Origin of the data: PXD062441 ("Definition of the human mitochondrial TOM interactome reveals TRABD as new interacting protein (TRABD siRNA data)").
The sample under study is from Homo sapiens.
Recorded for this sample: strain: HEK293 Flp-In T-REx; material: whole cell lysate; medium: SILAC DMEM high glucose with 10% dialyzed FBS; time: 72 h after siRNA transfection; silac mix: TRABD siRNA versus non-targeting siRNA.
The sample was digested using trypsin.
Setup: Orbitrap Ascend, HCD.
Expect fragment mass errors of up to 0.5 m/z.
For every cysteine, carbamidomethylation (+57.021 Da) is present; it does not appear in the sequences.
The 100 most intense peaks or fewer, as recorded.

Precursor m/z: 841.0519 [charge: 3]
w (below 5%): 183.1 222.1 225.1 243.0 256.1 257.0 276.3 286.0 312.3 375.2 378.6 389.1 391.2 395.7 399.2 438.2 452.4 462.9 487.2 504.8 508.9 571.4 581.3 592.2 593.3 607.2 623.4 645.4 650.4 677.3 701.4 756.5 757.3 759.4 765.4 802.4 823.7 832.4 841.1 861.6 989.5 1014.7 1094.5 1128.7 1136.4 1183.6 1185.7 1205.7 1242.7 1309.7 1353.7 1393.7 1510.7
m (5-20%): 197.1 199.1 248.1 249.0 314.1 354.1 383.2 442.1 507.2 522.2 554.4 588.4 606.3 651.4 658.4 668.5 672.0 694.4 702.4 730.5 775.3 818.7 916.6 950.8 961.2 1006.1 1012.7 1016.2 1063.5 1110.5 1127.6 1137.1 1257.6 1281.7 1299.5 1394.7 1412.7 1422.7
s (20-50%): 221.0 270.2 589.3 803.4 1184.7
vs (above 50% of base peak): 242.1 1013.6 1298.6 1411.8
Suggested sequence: TFFPEYTHQLFGDDETAFGYK[Label:13C(6)15N(2)]
How sure: 99%
Runners-up: none
Modifications: a heavy SILAC label on K21; Calculated mass: 2520.1365 Da; Cleavages seen: 8 of 20; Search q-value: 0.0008; Protein match: Histone acetyltransferase type B catalytic subunit (HAT1, O14929); Species: Homo sapiens; Neutral mass: 2520.134 Da
Fragment ions:
mz,ion
375.2,y3 +GYK[Label:13C(6)15N(2)]
522.2,y4 +F
694.4,y6 +TA
1110.5,y10
1257.6,y11 +F
818.7,y14(2+) +HQL
1063.5,y18(2+)
1137.1,y19(2+) +F
1411.8,b11
1394.7,b11-17
221.0,a2
1412.7,b11+i